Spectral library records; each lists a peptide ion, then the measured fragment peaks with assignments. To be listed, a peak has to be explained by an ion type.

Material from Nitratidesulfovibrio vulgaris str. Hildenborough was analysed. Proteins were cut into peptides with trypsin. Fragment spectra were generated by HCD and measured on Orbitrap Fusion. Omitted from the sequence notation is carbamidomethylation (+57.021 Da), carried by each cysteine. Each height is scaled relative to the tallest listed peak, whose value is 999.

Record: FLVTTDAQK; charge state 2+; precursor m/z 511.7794
<pre>
- productMz: 101.07 height: 101 ion: immonium Q
- productMz: 120.08 height: 722 ion: immonium F
- productMz: 129.10 height: 29 ion: y(1)-H2O
- productMz: 183.11 height: 30 ion: internal VT-H2O
- productMz: 185.17 height: 42 ion: internal LV-CO
- productMz: 201.12 height: 890 ion: internal VT
- productMz: 213.16 height: 139 ion: internal LV
- productMz: 233.17 height: 999 ion: a(2)
- productMz: 257.16 height: 32 ion: y(2)-H2O
- productMz: 258.15 height: 46 ion: y(2)-NH3
- productMz: 261.16 height: 478 ion: b(2)
- productMz: 275.17 height: 109 ion: y(2)
- productMz: 346.21 height: 120 ion: y(3)
- productMz: 360.23 height: 31 ion: b(3)
- productMz: 461.24 height: 41 ion: y(4)
- productMz: 562.29 height: 177 ion: y(5)
- productMz: 663.33 height: 629 ion: y(6)
- productMz: 744.40 height: 38 ion: y(7)-H2O
- productMz: 745.38 height: 33 ion: y(7)-NH3
- productMz: 762.40 height: 896 ion: y(7)
- productMz: 875.48 height: 103 ion: y(8)
</pre>
P(correct): 99%

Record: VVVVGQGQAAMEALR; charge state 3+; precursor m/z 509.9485
<pre>
- productMz: 101.07 height: 120 ion: immonium Q
- productMz: 102.06 height: 70 ion: immonium E
- productMz: 104.05 height: 95 ion: immonium M
- productMz: 158.09 height: 103 ion: y(1)-NH3
- productMz: 171.15 height: 999 ion: a(2)
- productMz: 175.12 height: 362 ion: y(1)
- productMz: 186.09 height: 263 ion: internal GQ
- productMz: 199.15 height: 748 ion: b(2)
- productMz: 243.11 height: 80 ion: internal GQG
- productMz: 285.16 height: 115 ion: internal VGQ
- productMz: 298.21 height: 351 ion: b(3)
- productMz: 359.24 height: 314 ion: y(3)
- productMz: 384.23 height: 109 ion: internal VVGQ
- productMz: 397.28 height: 101 ion: b(4)
- productMz: 488.28 height: 520 ion: y(4)
- productMz: 619.33 height: 821 ion: y(5)
- productMz: 690.36 height: 737 ion: y(6)
- productMz: 761.40 height: 724 ion: y(7)
- productMz: 946.48 height: 300 ion: y(9)
- productMz: 1131.56 height: 140 ion: y(11)
</pre>
P(correct): 99%